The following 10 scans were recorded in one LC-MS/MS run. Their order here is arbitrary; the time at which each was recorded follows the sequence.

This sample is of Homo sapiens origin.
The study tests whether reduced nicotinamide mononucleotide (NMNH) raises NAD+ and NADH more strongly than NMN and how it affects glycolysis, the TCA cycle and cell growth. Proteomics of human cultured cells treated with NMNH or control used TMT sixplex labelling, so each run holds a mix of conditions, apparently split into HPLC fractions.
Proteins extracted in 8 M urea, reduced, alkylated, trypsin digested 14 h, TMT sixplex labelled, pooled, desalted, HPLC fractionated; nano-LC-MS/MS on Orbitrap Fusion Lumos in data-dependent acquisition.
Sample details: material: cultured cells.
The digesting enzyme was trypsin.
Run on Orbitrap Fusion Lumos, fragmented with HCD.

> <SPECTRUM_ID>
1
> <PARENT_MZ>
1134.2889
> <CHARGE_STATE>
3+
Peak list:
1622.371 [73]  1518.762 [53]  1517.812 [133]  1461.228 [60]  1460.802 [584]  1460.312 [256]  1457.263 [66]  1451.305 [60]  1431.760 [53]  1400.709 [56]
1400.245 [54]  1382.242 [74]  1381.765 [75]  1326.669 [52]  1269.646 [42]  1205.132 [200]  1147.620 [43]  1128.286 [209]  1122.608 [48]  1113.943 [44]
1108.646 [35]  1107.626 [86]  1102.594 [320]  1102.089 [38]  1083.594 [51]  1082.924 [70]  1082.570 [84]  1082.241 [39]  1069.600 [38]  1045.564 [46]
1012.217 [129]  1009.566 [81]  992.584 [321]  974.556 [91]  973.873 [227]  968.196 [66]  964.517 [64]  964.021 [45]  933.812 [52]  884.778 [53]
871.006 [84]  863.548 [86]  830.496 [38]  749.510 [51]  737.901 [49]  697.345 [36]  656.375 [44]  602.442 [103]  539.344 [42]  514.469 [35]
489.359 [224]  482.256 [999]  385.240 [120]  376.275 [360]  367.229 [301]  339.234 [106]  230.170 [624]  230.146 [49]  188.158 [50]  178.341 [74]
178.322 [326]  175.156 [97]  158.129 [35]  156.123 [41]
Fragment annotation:
- 376.275: y1
- 489.359: y2
- 602.442: y3
- 749.510: y4
- 863.548: y5
- 992.584: y6
- 1107.626: y7
- 871.006: y10^2
- 964.021: y12^2
- 1045.564: y13^2
- 1102.089: y14^2
- 1460.312: y20^2
- 973.873: y20^3
- 1517.812: y21^2
- 1012.217: y21^3
- 367.229: b1
- 482.256: b2
- 697.345: b5
- 656.375: b9^2
- 737.901: b10^2
- 1009.566: b13^2
- 1147.620: b15^2
- 1205.132: b16^2
- 1269.646: b17^2
- 1326.669: b18^2
- 1451.305: y20-H2O^2
- 339.234: a1
- 1128.286: precursor-H2O^3
- 230.170: intact tag
- 964.517: y12^2 isotope
- 1460.802: y20^2 isotope
First choice: (+229.16)-HN(+0.98)GTGGK(+229.16)SIYGEK(+229.16)FEDENFILK(+229.16) (98%)
tR = 63.9 min

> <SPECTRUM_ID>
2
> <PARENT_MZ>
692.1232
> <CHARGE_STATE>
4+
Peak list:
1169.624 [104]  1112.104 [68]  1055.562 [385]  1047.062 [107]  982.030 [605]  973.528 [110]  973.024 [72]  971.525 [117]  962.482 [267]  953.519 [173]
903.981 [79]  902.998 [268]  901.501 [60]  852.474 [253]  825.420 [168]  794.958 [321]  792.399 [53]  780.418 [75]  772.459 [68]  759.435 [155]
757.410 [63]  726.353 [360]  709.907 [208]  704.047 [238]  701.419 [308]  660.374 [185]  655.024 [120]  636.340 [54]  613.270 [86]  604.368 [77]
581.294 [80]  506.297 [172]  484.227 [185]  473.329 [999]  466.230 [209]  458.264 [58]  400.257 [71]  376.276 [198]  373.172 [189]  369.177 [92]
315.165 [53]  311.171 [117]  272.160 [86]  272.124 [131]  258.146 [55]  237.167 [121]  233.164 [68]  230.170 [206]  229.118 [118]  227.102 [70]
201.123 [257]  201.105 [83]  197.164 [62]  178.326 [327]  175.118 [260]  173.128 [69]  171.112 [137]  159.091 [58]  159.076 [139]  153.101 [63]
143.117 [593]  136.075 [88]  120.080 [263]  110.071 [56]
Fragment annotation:
- 175.118: y1
- 484.227: y4
- 613.270: y5
- 726.353: y6
- 825.420: y7
- 962.482: y8
- 660.374: y9^2
- 709.907: y10^2
- 759.435: y11^2
- 794.958: y12^2
- 852.474: y13^2
- 902.998: y14^2
- 953.519: y15^2
- 982.030: y16^2
- 655.024: y16^3
- 1055.562: y17^2
- 704.047: y17^3
- 1112.104: y18^2
- 1169.624: y19^2
- 171.112: b2
- 272.160: b3
- 973.024: y16-H2O^2
- 973.528: y16-NH3^2
- 1047.062: y17-NH3^2
- 153.101: b2-H2O
- 311.171: b4-H2O
- 143.117: a2
- 159.076: int(TG)
- 201.123: int(DL-CO)
- 229.118: int(DL)
- 258.146: int(TGV)
- 272.124: int(GVD)
- 373.172: int(TGVD)
- 110.071: H immonium
- 120.080: F immonium
- 230.170: intact tag
First choice: GITGVDLFGTTDAVVK(+229.16)HVLEGHDR (99%)
tR = 81.7 min

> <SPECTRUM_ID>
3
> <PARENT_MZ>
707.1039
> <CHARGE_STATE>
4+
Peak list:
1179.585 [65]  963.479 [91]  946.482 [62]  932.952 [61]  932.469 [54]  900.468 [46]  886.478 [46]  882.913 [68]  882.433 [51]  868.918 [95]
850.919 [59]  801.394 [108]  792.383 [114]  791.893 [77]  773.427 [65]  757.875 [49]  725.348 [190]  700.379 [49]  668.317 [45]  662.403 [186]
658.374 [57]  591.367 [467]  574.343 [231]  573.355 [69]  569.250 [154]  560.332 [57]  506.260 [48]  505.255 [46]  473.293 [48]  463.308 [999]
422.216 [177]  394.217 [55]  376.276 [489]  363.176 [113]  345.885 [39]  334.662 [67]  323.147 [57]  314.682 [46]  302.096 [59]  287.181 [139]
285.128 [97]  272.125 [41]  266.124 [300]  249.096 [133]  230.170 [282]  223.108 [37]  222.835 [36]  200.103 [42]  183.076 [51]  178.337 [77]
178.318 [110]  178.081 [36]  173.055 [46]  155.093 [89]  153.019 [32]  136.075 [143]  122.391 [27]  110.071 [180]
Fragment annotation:
- 376.276: y1
- 463.308: y2
- 591.367: y3
- 662.403: y4
- 266.124: b2
- 323.147: b3
- 422.216: b4
- 569.250: b5
- 285.128: b5^2
- 668.317: b6
- 334.662: b6^2
- 725.348: b7
- 363.176: b7^2
- 505.255: b12^3
- 882.433: b14^2
- 573.355: y3-H2O
- 574.343: y3-NH3
- 287.181: y3-H2O^2
- 773.427: y5-H2O
- 946.482: y7-NH3
- 249.096: b2-NH3
- 791.893: b13-H2O^2
- 792.383: b13-NH3^2
- 394.217: a4
- 173.055: int(GD)
- 200.103: int(AQ)
- 272.125: int(VGD)
- 302.096: int(GDE)
- 473.293: int(K(+229.16)D)
- 658.374: int(GQK(+229.16)D)
- 110.071: H immonium
- 136.075: Y immonium
- 230.170: intact tag
First choice: HQGVM(+15.99)VGMGQK(+229.16)DSYVGDEAQSK(+229.16) (99%)
tR = 36.7 min

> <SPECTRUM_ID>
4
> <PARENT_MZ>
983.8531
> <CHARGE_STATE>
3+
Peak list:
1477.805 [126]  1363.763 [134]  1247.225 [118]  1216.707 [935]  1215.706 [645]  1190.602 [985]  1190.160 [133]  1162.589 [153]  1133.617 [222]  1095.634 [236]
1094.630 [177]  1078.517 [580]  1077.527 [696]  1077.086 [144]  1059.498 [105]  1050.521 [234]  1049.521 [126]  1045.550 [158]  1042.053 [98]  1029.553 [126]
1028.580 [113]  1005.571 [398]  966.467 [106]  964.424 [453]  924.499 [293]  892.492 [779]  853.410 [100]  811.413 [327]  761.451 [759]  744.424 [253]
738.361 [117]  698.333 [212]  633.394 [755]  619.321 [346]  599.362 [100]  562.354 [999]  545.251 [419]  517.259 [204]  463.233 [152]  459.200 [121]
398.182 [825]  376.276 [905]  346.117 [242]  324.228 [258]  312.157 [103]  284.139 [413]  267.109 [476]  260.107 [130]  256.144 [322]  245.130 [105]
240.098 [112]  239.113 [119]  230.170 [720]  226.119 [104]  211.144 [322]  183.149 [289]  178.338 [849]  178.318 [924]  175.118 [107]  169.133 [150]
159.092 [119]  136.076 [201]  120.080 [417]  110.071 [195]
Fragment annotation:
- 376.276: y1
- 562.354: y2
- 633.394: y3
- 761.451: y4
- 892.492: y5
- 1005.571: y6
- 1215.706: y8
- 267.109: b2
- 463.233: b4
- 619.321: b6
- 964.424: b9
- 1077.527: b10
- 1190.602: b11
- 744.424: y4-NH3
- 1059.498: b10-H2O
- 239.113: a2
- 1049.521: a10
- 183.149: int(IP-CO)
- 211.144: int(IP)
- 245.130: int(FP)
- 256.144: int(PW-CO)
- 260.107: int(VC(+57.02))
- 284.139: int(PW)
- 324.228: int(IIP)
- 346.117: int(C(+57.02)GQ)
- 398.182: int(PWN)
- 459.200: int(C(+57.02)GQI)
- 545.251: int(PWNF)
- 110.071: H immonium
- 120.080: F immonium
- 159.092: W immonium
- 230.170: intact tag
- 1216.707: y8 isotope
First choice: HEPVGVC(+57.02)GQIIPWNFPLLMQAWK(+229.16) (99%)
tR = 104.5 min

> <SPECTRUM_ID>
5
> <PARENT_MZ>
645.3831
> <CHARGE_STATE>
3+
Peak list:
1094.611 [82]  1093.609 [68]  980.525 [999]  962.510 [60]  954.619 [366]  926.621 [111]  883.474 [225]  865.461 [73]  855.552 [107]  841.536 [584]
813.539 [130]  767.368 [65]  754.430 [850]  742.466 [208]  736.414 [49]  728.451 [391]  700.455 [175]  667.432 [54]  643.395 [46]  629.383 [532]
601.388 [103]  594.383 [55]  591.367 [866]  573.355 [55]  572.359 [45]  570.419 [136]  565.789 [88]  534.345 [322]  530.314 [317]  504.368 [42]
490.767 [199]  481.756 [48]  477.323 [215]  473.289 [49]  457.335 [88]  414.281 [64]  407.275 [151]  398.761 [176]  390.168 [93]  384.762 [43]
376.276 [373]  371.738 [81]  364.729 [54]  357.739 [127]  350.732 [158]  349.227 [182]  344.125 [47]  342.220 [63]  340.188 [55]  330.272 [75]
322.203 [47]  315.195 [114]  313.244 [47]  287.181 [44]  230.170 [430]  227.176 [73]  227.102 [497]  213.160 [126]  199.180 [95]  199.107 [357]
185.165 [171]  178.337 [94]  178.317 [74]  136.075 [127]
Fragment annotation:
- 376.276: y1
- 477.323: y2
- 534.345: y3
- 591.367: y4
- 754.430: y5
- 883.474: y6
- 980.525: y7
- 490.767: y7^2
- 1093.609: y8
- 629.383: b4
- 315.195: b4^2
- 728.451: b5
- 364.729: b5^2
- 841.536: b6
- 954.619: b7
- 573.355: y4-H2O
- 287.181: y4-H2O^2
- 736.414: y5-H2O
- 865.461: y6-H2O
- 962.510: y7-H2O
- 481.756: y7-H2O^2
- 601.388: a4
- 700.455: a5
- 813.539: a6
- 926.621: a7
- 185.165: int(VL-CO)
- 199.107: int(PE-CO)
- 199.180: int(LL-CO)
- 213.160: int(VL)
- 227.102: int(PE)
- 227.176: int(LL)
- 340.188: int(LPE)
- 390.168: int(PEY)
- 457.335: int(K(+229.16)V)
- 530.314: int(GDK(+229.16))
- 570.419: int(K(+229.16)VL)
- 572.359: int(DK(+229.16)V)
- 136.075: Y immonium
- 230.170: intact tag
- 1094.611: y8 isotope
First choice: VGDK(+229.16)VLLPEYGGTK(+229.16) (99%)
tR = 50.4 min

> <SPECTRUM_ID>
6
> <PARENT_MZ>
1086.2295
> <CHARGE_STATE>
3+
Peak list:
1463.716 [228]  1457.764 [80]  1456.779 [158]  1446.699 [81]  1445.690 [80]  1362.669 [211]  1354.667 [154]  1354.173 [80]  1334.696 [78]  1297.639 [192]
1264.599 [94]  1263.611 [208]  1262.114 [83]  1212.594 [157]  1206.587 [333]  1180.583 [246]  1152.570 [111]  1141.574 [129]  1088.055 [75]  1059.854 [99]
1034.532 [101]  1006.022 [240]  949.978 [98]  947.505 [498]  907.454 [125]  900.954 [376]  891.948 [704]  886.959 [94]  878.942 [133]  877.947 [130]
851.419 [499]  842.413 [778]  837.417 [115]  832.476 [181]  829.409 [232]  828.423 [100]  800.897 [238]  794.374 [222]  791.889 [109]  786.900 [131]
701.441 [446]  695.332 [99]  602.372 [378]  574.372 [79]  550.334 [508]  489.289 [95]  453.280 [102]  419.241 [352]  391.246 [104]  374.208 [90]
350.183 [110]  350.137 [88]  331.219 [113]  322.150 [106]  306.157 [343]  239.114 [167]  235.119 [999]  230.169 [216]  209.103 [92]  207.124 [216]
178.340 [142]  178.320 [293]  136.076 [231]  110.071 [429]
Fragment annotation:
- 453.280: y4
- 550.334: y5
- 1456.779: y13
- 331.219: b1
- 489.289: b3
- 602.372: b4
- 701.441: b5
- 832.476: b6
- 947.505: b7
- 1034.532: b8
- 1206.587: b10
- 1263.611: b11
- 1362.669: b12
- 1463.716: b13
- 800.897: b14^2
- 851.419: b15^2
- 900.954: b16^2
- 1006.022: b18^2
- 1180.583: b21^2
- 1262.114: b22^2
- 1297.639: b23^2
- 1354.173: b24^2
- 791.889: b14-H2O^2
- 842.413: b15-H2O^2
- 891.948: b16-H2O^2
- 574.372: a4
- 207.124: int(PH-CO)
- 209.103: int(HA)
- 235.119: int(PH)
- 239.114: int(TH)
- 306.157: int(PHA)
- 350.137: int(YEG)
- 374.208: int(PIY)
- 419.241: int(ALPH)
- 110.071: H immonium
- 136.076: Y immonium
- 230.169: intact tag
- 1354.667: b24^2 isotope
First choice: (+229.16)-TTGIVMDSGDGVTHTVPIYEGYALPHAIL (99%)
tR = 89.9 min

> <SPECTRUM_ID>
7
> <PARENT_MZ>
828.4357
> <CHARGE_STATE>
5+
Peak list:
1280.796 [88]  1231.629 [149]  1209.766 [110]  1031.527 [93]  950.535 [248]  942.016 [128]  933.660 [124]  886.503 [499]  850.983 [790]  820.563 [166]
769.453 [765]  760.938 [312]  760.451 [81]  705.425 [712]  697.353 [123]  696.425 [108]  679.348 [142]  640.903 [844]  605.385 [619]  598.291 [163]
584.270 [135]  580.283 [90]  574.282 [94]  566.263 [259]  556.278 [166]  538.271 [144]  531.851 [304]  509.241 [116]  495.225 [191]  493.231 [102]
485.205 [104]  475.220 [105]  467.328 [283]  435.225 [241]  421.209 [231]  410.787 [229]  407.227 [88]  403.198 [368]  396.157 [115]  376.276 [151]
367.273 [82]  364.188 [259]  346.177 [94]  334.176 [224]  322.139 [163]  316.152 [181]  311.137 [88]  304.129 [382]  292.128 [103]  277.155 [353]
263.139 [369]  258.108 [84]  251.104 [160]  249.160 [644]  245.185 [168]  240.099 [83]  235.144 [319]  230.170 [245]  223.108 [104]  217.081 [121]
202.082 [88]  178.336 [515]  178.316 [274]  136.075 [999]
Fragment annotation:
- 376.276: y1
- 367.273: y2^2
- 245.185: y2^3
- 820.563: y3
- 410.787: y3^2
- 467.328: y4^2
- 531.851: y5^2
- 1209.766: y6
- 605.385: y6^2
- 1280.796: y7
- 640.903: y7^2
- 705.425: y8^2
- 769.453: y9^2
- 850.983: y10^2
- 886.503: y11^2
- 950.535: y12^2
- 277.155: b2
- 364.188: b3
- 493.231: b4
- 696.425: y8-H2O^2
- 760.451: y9-H2O^2
- 760.938: y9-NH3^2
- 942.016: y12-NH3^2
- 346.177: b3-H2O
- 475.220: b4-H2O
- 249.160: a2
- 202.082: int(SN)
- 217.081: int(SE)
- 240.099: int(QE-H2O)
- 258.108: int(QE)
- 292.128: int(YQ)
- 316.152: int(SEV)
- 136.075: Y immonium
- 230.170: intact tag
First choice: YLSEVASGDNK(+229.16)QTTVSNSQQAYQEAFEISK(+229.16)K(+229.16) (99%)
tR = 62.5 min

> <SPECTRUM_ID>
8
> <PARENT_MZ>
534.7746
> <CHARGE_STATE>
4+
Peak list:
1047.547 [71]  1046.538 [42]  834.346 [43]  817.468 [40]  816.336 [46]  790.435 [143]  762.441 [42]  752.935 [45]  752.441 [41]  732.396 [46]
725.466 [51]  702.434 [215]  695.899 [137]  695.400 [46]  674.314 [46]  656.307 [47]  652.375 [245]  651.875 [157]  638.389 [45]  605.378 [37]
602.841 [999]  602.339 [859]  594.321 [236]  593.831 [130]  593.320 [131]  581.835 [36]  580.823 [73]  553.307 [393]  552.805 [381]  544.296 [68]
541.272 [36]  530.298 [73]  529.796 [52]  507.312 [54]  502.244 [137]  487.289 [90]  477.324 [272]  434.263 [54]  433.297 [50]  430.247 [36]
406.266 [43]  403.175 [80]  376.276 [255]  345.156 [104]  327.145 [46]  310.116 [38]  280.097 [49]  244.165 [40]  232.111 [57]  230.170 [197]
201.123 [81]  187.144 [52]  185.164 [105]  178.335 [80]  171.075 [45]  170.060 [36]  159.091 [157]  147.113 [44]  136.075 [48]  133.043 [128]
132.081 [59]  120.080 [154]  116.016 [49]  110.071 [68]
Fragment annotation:
- 376.276: y1
- 477.324: y2
- 605.378: y3
- 702.434: y4
- 817.468: y5
- 487.289: y6^2
- 552.805: y7^2
- 602.339: y8^2
- 651.875: y9^2
- 345.156: b3
- 674.314: b6
- 834.346: b7
- 544.296: y7-NH3^2
- 593.831: y8-NH3^2
- 327.145: b3-H2O
- 541.272: b5-H2O
- 656.307: b6-H2O
- 816.336: b7-H2O
- 403.175: int(MRD)
- 502.244: int(VMRD)
- 133.043: C(cam) immonium
- 159.091: W immonium
- 230.170: intact tag
- 553.307: y7^2 isotope
- 602.841: y8^2 isotope
- 652.375: y9^2 isotope
First choice: WGTLTDC(+57.02)VVMRDPQTK(+229.16) (99%)
tR = 52.8 min

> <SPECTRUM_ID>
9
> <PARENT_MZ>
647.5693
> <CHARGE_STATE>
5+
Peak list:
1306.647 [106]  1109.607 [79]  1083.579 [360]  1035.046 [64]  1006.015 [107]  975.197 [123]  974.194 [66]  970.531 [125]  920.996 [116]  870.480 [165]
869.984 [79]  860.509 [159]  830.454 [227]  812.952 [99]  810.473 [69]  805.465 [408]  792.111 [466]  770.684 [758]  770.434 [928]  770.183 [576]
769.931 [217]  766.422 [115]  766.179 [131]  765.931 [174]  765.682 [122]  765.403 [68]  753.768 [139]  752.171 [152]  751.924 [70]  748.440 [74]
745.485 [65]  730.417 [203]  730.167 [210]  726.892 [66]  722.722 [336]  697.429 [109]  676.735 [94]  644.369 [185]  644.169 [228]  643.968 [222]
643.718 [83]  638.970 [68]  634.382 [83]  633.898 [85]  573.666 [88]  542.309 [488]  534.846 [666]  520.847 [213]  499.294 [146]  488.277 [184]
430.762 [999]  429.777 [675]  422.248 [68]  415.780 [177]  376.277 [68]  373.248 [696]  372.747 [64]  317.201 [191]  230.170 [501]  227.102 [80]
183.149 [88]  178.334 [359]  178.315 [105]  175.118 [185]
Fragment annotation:
- 175.118: y1
- 745.485: y4
- 373.248: y4^2
- 860.509: y5
- 430.762: y5^2
- 488.277: y6^2
- 748.440: y8^2
- 499.294: y8^3
- 812.952: y9^2
- 542.309: y9^3
- 870.480: y10^2
- 920.996: y11^2
- 970.531: y12^2
- 1035.046: y13^2
- 1083.579: y14^2
- 722.722: y14^3
- 317.201: b1
- 429.777: b4^2
- 534.846: b6^2
- 697.429: b9^2
- 805.465: b11^2
- 869.984: b12^2
- 753.768: b14^3
- 792.111: b15^3
- 830.454: b16^3
- 422.248: y5-NH3^2
- 643.968: precursor-H2O^5
- 644.169: precursor-NH3^5
- 227.102: int(PE)
- 765.403: int(DEYK(+229.16))
- 230.170: intact tag
- 644.369: precursor-NH3^5 isotope
First choice: (+229.16)-SPSK(+229.16)PLPEVTDEYK(+229.16)N(+0.98)DVK(+229.16)NR (99%)
tR = 45.1 min

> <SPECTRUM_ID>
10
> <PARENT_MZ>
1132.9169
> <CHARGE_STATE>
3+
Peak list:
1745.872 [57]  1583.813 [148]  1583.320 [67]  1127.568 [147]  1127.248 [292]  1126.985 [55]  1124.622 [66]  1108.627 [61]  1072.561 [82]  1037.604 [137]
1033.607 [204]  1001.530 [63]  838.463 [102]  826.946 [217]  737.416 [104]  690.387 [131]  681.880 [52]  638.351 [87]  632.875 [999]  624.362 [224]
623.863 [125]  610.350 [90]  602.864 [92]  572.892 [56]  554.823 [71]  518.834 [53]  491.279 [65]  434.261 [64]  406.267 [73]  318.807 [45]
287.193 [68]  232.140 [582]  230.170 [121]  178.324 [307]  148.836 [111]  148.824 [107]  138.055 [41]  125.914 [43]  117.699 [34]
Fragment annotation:
- 232.140: y2
- 1037.604: y7
- 632.875: y9^2
- 690.387: y10^2
- 826.946: y13^2
- 287.193: b1
- 434.261: b2
- 491.279: b3
- 638.351: b4
- 737.416: b5
- 838.463: b6
- 1001.530: b7
- 1072.561: b8
- 1583.320: b25^2
- 623.863: y9-H2O^2
- 624.362: y9-NH3^2
- 681.880: y10-NH3^2
- 406.267: a2
- 1127.248: precursor-NH3^3
- 230.170: intact tag
- 1583.813: b25^2 isotope
First choice: (+229.16)-GFGFVTYATVEEVDAAMN(+0.98)ARPHK(+229.16)VDGR (95%)
tR = 75.9 min